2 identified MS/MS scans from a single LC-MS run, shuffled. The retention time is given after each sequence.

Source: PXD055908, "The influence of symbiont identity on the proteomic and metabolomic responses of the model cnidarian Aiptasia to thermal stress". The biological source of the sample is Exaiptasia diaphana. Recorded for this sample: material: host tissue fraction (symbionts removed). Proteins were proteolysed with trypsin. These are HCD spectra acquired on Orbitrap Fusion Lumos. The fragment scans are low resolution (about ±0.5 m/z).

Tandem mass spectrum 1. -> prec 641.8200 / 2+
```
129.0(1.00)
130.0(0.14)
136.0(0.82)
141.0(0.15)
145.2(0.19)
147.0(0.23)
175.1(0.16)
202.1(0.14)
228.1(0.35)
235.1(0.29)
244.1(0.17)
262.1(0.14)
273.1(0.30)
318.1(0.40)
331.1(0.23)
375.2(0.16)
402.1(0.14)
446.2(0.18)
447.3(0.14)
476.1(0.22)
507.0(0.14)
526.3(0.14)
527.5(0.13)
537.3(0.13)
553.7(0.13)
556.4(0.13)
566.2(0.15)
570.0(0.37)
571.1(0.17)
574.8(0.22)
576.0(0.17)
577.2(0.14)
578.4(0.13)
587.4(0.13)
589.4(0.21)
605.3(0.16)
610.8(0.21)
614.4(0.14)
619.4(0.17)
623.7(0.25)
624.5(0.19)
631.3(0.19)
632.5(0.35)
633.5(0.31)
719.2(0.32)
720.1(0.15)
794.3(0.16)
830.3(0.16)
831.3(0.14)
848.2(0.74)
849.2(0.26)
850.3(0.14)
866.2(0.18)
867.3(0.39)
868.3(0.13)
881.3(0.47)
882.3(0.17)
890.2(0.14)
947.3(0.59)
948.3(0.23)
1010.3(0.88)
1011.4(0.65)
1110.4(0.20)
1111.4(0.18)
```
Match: [+57.0215]-SKESYGQALDK
Confidence: very likely, 85%
Other candidates: none
What each peak is:
- y1, 147.0
- y2, 262.1
- y3, 375.2
- y4, 446.2
- y6, 631.3
- y7, 794.3
- y8, 881.3
- y9, 1010.3
- y10++, 570.0
- b2, 273.1
- b3, 402.1
- y1-H2O, 129.0
- y2-H2O, 244.1
- b8-H2O, 890.2
- prec-H2O++, 632.5
- imm. Y, 136.0
- y8 13C, 882.3
- y9 13C, 1011.4
tR = 20.3 min

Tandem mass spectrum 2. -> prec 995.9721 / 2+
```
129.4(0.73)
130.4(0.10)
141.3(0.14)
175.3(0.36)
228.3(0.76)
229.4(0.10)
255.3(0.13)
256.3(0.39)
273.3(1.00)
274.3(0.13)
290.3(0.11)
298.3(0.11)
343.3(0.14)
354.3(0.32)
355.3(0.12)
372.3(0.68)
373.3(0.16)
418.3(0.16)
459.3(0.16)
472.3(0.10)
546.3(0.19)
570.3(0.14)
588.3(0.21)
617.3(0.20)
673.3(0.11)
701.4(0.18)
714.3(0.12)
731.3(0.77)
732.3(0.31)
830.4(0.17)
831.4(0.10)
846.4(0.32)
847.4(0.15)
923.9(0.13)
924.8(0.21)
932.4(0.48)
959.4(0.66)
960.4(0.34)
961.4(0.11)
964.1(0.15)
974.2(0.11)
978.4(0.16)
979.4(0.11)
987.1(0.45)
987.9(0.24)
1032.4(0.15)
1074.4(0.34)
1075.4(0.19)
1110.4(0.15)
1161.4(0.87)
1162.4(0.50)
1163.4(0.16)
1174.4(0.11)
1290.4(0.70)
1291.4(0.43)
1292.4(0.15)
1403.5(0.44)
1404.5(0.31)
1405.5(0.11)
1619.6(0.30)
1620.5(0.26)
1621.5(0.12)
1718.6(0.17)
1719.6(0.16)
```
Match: [+57.0215]-SKVSELESDLDNAQQDR
Confidence: very likely, 85%
Other candidates: none
What each peak is:
- y1, 175.3
- y2, 290.3
- y3, 418.3
- y4, 546.3
- y5, 617.3
- y6, 731.3
- y7, 846.4
- y8, 959.4
- y9, 1074.4
- y10, 1161.4
- y11, 1290.4
- y12, 1403.5
- y14, 1619.6
- y15, 1718.6
- y16++, 923.9
- b2, 273.3
- b3, 372.3
- b4, 459.3
- b5, 588.3
- b6, 701.4
- b7, 830.4
- b9, 1032.4
- b5-H2O, 570.3
- a6, 673.3
- y6-NH3 or b13-H2O++, 714.3
- prec-H2O++, 987.1
- b3 13C, 373.3
- y6 13C, 732.3
- b7 13C, 831.4
- y7 13C, 847.4
- y8 13C, 960.4
- y9 13C, 1075.4
- y10 13C, 1162.4
- y11 13C, 1291.4
- y12 13C, 1404.5
- y14 13C, 1620.5
- y15 13C, 1719.6
tR = 54.5 min